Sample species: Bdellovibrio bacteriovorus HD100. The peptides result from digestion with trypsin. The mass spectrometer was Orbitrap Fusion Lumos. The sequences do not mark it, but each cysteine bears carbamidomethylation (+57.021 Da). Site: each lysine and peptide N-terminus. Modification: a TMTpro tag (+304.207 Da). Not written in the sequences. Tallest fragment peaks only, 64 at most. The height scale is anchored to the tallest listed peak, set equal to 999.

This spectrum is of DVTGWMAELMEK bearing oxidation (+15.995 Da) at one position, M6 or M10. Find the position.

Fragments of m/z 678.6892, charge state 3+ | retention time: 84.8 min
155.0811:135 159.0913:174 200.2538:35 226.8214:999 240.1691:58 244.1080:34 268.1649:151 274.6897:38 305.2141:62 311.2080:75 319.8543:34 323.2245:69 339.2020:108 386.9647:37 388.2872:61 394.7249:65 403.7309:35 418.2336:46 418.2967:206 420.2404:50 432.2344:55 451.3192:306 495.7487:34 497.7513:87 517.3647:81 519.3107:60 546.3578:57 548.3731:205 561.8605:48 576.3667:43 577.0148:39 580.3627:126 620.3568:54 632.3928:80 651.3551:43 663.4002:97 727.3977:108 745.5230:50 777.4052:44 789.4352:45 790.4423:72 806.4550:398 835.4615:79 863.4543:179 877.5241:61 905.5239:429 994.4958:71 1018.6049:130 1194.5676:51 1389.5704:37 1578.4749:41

M10 carries the modification: DVTGWMAELM[Oxidation]EK. y3 at 727.3977, b6 at 994.4958 and b8 at 1194.5676: consistent with M10, not with M6.

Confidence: confident
Peak identities: immonium W = 159.09, intact tag = 305.21, b1 = 420.24, y1 = 451.32, b2 = 519.31, y2 = 580.36, b3 = 620.36, y3-CH4SO = 663.40, y3 = 727.40, a5 = 835.46, b5 = 863.45, y5-CH4SO = 905.52, b6 = 994.50, b8 = 1194.57